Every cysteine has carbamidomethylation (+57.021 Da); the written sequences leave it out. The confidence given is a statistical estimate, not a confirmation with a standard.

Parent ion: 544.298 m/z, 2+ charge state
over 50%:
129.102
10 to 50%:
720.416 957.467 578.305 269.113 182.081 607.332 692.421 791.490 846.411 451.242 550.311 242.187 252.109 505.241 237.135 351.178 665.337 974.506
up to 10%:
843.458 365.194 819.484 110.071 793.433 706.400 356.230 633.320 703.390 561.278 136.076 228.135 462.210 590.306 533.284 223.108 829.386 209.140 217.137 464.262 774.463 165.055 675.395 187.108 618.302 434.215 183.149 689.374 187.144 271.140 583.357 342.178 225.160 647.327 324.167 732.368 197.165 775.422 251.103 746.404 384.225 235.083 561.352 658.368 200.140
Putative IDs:
1) LKNLNHVSY, probability 0.99
PTMs: none
Share of listed intensity explained: 40%
Cleavages seen: 7 of 8
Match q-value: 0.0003
From protein: Glutamate dehydrogenase (gdh-1, Q23621)
Position in protein: 424-432
Residues whose order the peaks leave open: L4-N5
Interpreted peaks: b6+ (720.416) | y2+ (269.113) | y1+ (182.081) | a6+ (692.421) | a7+ (791.490) | y7+ (846.411) | b2+ (242.187) | y4+ (505.241) | int. NHV (351.178) | y8+ (974.506) | int. LNH (365.194) | b7+ (819.484) | H immonium (110.071) | b3+ (356.230) | b6-NH3+ (703.390) | Y immonium (136.076) | y7-NH3+ (829.386) | int. LNHV (464.262) | b5+ (583.357) | int. NLN (342.178) | b2-NH3+ (225.160) | int. HVS (324.167) | y6+ (732.368) | y2-H2O+ (251.103)

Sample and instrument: Taxon: Caenorhabditis elegans. Conditions of this sample: strain: syp-4::ha(ie29); gfp::cosa-1(meIs8); genotype: HA-tagged SYP-4, GFP-tagged COSA-1; material: meiotic nuclei from germline; time: young adult (48 hours after L1); medium: peptone-enriched nematode growth medium with E. coli OP50; treatment: bait: anti-HA antibody (SYP-4::HA); extract: anti-HA immunoprecipitation, in-gel digestion. The digestion used chymotrypsin.